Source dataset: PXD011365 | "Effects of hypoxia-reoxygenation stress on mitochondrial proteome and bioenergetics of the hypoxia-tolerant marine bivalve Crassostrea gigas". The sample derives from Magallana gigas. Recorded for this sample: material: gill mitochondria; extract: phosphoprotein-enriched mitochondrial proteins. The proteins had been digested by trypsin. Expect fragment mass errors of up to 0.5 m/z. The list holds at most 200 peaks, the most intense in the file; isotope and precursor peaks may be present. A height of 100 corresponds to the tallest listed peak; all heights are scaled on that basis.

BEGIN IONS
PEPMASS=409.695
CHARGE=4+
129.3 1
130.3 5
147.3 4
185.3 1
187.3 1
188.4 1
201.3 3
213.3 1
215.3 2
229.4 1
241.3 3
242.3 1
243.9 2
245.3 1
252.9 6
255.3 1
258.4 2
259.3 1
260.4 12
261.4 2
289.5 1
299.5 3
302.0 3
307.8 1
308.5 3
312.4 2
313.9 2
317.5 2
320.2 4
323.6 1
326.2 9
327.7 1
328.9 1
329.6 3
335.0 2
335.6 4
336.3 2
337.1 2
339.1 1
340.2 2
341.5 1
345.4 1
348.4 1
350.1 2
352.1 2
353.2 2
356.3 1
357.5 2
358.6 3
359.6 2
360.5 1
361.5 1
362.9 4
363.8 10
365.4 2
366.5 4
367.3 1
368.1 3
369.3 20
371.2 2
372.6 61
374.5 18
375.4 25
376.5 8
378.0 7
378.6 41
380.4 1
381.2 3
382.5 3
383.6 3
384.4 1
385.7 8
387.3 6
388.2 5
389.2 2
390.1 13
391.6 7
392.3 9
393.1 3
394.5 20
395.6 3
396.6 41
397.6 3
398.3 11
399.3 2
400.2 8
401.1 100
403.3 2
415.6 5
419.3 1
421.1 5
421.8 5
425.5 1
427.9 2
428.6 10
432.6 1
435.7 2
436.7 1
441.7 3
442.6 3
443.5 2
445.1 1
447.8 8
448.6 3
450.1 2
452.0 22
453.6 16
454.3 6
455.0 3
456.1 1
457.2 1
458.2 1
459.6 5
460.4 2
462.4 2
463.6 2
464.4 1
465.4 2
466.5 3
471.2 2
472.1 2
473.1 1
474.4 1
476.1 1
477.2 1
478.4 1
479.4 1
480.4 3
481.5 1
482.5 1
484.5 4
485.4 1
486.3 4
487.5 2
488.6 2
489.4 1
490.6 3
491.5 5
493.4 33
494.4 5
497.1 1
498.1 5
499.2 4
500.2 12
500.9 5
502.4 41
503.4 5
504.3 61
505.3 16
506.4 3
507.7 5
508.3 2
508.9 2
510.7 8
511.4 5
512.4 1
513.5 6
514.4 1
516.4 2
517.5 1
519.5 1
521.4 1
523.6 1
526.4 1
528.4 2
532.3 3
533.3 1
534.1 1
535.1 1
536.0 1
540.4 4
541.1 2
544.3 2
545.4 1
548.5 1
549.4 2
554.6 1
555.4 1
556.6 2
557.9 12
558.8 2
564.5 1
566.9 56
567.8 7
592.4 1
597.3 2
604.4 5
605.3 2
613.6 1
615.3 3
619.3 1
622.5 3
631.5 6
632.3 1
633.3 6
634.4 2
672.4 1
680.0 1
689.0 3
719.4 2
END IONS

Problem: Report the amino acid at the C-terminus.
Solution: That is lysine (K).

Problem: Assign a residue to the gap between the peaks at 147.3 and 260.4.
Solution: The match is leucine or isoleucine (L/I): gap 113.1, residue mass 113.1.

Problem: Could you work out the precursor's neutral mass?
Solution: Multiplying (m/z − 1.00728) by 4 gives a neutral mass of 1634.751 Da.

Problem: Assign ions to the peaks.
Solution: y1+ 147.3; y2+ 260.4; b3-H2O+ 369.3; y3+ 375.4; y3+ iso1 376.5; b9+++ or b6-H2O++ 378.6; b7++ 452.0; b8-H2O++ 493.4; b8++ 502.4; y4+ 504.3; y4+ iso1 505.3; b9-H2O++ 557.9; b9++ 566.9

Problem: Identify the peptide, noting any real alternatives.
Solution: KEEKEEETEEDIK
Estimated probability: 99%

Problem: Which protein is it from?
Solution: Zinc transporter SLC39A7 (A0A8W8KNA9), residues 354 to 366; the same sequence is also encoded elsewhere (other genes: 3).